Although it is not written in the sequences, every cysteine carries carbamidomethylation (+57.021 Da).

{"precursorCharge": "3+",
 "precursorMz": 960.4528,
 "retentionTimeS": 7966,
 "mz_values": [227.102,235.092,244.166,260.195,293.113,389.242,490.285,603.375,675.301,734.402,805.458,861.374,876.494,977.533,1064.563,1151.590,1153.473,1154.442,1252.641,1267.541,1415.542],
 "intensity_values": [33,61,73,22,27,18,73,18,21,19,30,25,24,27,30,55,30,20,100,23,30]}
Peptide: MMPEYGLDGEYELVTSSTAAMLTELK
Probability correct: 0.90
Lower-ranked matches: -
Modified residues: none
Molecular formula: C125H199N27O44S3
Theoretical neutral mass: 2878.3326 Da
Intensity explained: 77%
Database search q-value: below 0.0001
Observed mass: 2878.337 Da
Residues whose order the peaks leave open: M1-E12, L13-V14, L25-K26
What each peak is: y2+ +LK (260.195) | y3+ +E (389.242) | y4+ +T (490.285) | y5+ +L (603.375) | y6+ +M (734.402) | y7+ +A (805.458) | y8+ +A (876.494) | y9+ +T (977.533) | y10+ +S (1064.563) | y11+ +S (1151.590) | y12+ +T (1252.641) | b12+ (1415.542) | a2+ (235.092) | internal PE (227.102) | internal EY (293.113) | internal PEYGLD (675.301)

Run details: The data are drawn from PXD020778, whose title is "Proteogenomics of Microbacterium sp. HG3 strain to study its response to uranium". Derived from Microbacterium sp. Sample details: strain: HG3. Cleavage enzyme: trypsin. Instrument = Q Exactive HF.